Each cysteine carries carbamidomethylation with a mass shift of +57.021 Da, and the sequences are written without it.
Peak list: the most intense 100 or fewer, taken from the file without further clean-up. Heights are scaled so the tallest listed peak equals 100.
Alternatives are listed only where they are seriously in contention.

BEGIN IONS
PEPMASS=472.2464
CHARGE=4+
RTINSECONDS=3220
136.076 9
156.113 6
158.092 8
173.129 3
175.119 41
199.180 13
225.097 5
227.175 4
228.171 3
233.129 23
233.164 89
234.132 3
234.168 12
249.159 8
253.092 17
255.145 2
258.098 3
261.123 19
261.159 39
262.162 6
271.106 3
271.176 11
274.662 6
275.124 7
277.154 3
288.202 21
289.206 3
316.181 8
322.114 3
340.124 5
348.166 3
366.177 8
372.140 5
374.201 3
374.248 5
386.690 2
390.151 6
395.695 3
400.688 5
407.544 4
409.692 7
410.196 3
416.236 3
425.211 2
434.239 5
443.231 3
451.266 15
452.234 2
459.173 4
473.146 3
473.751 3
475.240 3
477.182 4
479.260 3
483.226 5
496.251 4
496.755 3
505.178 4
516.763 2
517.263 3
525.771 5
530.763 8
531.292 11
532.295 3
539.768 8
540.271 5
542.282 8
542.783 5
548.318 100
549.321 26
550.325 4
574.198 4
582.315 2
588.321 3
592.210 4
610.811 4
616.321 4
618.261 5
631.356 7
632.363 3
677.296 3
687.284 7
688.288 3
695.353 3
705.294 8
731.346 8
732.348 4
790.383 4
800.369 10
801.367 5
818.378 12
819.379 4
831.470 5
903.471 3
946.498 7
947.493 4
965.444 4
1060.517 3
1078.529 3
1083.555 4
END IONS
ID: LFLLDHHDSIM(+15.99)PYLR
How sure: very strong
PTMs: oxidation on M11
Molecular formula: C87H132N22O23S
Monoisotopic mass: 1884.9556 Da
Precursor mass error: +0.5 ppm
Matched intensity: 74%
Bond coverage: 8 of 14
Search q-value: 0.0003
Measured neutral mass: 1884.956 Da
Order taken from the database: L1-F2, L3-D8
Interpreted peaks: 175.119 y1, 288.202 y2, 451.266 y3, 548.318 y4, 274.662 y4^2, 695.353 y5, 261.159 b2, 496.251 b8^2, 1078.529 b9, 539.768 b9^2, 158.092 y1-17, 271.176 y2-17, 434.239 y3-17, 531.292 y4-17, 631.356 y5-64, 831.470 y7-64, 946.498 y8-64, 1083.555 y9-64, 1060.517 b9-18, 530.763 b9-18^2, 233.164 a2, 199.180 int. LL-28, 225.097 int. DH-28, 227.175 int. LL, 233.129 int. PY-28, 249.159 int. YL-28, 253.092 int. DH, 261.123 int. PY, 275.124 int. HH, 277.154 int. YL, 322.114 int. HDS-18, 340.124 int. HDS, 366.177 int. LDH, 390.151 int. DHH, 477.182 int. HHDS, 479.260 int. LLDH, 505.178 int. DHHD, 136.076 immonium Y, 234.132 int. PY-28 M+1, 234.168 a2 M+1, 262.162 b2 M+1, 289.206 y2 M+1, 496.755 b8^2 M+1, 532.295 y4-17 M+1, 540.271 b9^2 M+1, 549.321 y4 M+1, 550.325 y4 M+2, 632.363 y5-64 M+1, 947.493 y8-64 M+1

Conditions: The digesting enzyme was trypsin. MS/MS fragmentation: HCD.